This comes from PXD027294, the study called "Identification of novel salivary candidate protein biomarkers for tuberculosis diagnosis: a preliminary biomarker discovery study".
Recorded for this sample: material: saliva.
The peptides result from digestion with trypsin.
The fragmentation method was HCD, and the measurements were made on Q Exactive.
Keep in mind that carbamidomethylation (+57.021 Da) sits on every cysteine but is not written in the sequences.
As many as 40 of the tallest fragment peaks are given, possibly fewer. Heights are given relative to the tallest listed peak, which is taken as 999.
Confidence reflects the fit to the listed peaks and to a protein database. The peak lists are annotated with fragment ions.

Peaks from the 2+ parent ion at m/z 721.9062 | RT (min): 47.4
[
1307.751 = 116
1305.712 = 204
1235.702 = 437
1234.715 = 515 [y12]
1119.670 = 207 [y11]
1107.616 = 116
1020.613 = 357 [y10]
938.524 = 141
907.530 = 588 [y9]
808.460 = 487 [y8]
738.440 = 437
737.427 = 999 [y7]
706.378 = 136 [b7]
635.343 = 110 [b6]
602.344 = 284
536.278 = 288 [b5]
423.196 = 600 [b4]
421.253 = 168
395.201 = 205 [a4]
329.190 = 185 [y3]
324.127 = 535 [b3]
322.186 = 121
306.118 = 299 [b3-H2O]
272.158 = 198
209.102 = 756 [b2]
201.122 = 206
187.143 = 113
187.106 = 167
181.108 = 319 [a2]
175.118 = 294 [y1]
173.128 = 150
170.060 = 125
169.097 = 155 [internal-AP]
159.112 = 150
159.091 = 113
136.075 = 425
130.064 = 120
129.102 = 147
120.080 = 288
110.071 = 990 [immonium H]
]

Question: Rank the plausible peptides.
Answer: {"HADVIVAPPTLPGR": "99%"}

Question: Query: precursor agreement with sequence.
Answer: The theoretical value, m/z 721.9094, yields a relative error of -4.4 ppm.